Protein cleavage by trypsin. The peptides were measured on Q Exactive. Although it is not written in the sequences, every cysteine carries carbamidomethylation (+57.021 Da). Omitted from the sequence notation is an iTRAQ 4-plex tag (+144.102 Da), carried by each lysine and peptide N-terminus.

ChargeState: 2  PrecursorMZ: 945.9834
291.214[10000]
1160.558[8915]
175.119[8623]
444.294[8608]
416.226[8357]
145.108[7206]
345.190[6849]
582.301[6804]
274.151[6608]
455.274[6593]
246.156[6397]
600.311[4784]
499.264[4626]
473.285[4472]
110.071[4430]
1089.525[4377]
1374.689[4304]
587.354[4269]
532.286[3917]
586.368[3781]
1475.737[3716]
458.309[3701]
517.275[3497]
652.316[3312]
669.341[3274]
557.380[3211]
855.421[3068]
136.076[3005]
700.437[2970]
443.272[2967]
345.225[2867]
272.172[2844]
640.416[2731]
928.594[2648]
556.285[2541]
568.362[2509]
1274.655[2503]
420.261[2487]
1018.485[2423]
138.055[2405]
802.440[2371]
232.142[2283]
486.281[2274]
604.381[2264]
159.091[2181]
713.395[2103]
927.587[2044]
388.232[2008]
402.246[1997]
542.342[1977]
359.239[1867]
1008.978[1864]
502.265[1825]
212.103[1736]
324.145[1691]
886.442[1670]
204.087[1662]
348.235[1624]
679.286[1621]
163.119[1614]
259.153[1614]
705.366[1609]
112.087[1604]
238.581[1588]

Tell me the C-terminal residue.
Arginine, R.

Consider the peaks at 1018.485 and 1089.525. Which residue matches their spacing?
It works out to 71.040, which fits alanine (A) (residue mass 71.037).

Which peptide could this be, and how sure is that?
1. EAATTIAAYWHGTQAR (near certain, 99%)

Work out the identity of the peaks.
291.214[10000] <?>
1160.558[8915] <y10>
175.119[8623] <y1>
444.294[8608] <?>
416.226[8357] <b3>
145.108[7206] <whole tag>
345.190[6849] <b2>
582.301[6804] <?>
274.151[6608] <b1>
455.274[6593] <?>
246.156[6397] <y2>
600.311[4784] <b5-H2O>
499.264[4626] <b4-H2O>
473.285[4472] <?>
110.071[4430] <Imm-H>
1089.525[4377] <y9>
1374.689[4304] <y12>
587.354[4269] <?>
532.286[3917] <y5>
586.368[3781] <?>
1475.737[3716] <y13>
458.309[3701] <?>
517.275[3497] <b4>
652.316[3312] <y6-NH3>
669.341[3274] <y6>
557.380[3211] <?>
855.421[3068] <y7>
136.076[3005] <Imm-Y>
700.437[2970] <?>
443.272[2967] <?>
345.225[2867] <?>
272.172[2844] <?>
640.416[2731] <?>
928.594[2648] <?>
556.285[2541] <?>
568.362[2509] <?>
1274.655[2503] <?>
420.261[2487] <?>
1018.485[2423] <y8>
138.055[2405] <?>
802.440[2371] <b7>
232.142[2283] <?>
486.281[2274] <?>
604.381[2264] <?>
159.091[2181] <Imm-W>
713.395[2103] <b6-H2O>
927.587[2044] <?>
388.232[2008] <a3>
402.246[1997] <?>
542.342[1977] <?>
359.239[1867] <?>
1008.978[1864] <?>
502.265[1825] <?>
212.103[1736] <?>
324.145[1691] <int WH>
886.442[1670] <?>
204.087[1662] <?>
348.235[1624] <?>
679.286[1621] <?>
163.119[1614] <?>
259.153[1614] <?>
705.366[1609] <?>
112.087[1604] <Imm-R-NH3>
238.581[1588] <?>

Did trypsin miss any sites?
None were missed.